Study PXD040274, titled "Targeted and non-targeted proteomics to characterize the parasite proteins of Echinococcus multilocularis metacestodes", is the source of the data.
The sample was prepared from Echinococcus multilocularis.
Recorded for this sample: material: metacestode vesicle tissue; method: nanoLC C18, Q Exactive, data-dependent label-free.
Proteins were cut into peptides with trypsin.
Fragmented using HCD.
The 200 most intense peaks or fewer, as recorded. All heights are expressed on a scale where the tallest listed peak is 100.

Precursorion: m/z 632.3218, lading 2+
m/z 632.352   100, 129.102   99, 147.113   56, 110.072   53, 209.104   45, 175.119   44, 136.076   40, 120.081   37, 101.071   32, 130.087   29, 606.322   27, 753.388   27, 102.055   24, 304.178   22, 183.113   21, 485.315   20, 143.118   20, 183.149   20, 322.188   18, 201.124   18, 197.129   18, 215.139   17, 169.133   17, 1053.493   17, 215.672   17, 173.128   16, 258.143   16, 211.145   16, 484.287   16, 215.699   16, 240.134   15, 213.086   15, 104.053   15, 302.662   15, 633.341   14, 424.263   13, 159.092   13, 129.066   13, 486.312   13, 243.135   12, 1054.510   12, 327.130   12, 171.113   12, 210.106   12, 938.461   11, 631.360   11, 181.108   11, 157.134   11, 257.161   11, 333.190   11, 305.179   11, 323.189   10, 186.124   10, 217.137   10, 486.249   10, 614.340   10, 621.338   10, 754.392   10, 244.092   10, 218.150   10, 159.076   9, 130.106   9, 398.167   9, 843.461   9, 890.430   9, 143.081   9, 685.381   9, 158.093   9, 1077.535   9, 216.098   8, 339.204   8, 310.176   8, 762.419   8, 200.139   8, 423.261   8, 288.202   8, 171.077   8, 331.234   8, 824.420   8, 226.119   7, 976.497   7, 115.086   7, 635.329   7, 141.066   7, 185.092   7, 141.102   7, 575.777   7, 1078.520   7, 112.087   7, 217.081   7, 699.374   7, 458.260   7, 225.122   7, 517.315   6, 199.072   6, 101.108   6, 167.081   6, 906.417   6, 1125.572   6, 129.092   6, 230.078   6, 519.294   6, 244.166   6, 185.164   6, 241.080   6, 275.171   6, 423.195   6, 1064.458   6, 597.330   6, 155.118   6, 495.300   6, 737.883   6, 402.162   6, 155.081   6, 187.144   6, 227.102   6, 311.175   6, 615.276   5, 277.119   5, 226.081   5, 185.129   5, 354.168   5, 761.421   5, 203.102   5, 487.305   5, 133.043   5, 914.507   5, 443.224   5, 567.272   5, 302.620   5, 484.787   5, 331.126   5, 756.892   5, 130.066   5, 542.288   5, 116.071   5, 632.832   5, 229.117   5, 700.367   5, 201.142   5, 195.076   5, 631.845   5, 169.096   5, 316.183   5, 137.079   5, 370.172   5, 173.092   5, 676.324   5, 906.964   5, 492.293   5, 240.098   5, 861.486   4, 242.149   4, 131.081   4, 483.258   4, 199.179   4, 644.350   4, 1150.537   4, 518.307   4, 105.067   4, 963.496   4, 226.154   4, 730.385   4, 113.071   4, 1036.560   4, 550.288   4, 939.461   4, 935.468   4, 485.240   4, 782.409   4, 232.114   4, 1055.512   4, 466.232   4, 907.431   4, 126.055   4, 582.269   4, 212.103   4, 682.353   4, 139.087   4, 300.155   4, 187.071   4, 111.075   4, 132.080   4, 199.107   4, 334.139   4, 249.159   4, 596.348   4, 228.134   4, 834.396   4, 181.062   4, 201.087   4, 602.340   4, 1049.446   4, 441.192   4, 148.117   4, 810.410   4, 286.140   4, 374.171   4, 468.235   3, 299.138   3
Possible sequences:
- LPDNAFSASSVR [confident, 99%]
Precursor mass error: +2.8 ppm | Bonds covered: 8 of 11 | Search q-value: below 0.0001 | Source protein: Discoidin domain containing receptor 2 (EmuJ_000769500, A0A068Y6I0) | Location: 49-60 | Residues the ladder does not order: A8-V11
Peak labels:
ion	m/z
R-NH3 immonium	112.09
F immonium	120.08
y1-NH3	158.09
y1	175.12
a2	183.15
b2	211.15
y2-NH3	257.16
b4-NH3	423.20
y5	519.29
y11-NH3 2+	567.27
y11 2+	575.78
y6	606.32
y7	753.39
y7 13C	754.39
y8	824.42
y9	938.46
y9 13C	939.46
y10	1053.49
y11	1150.54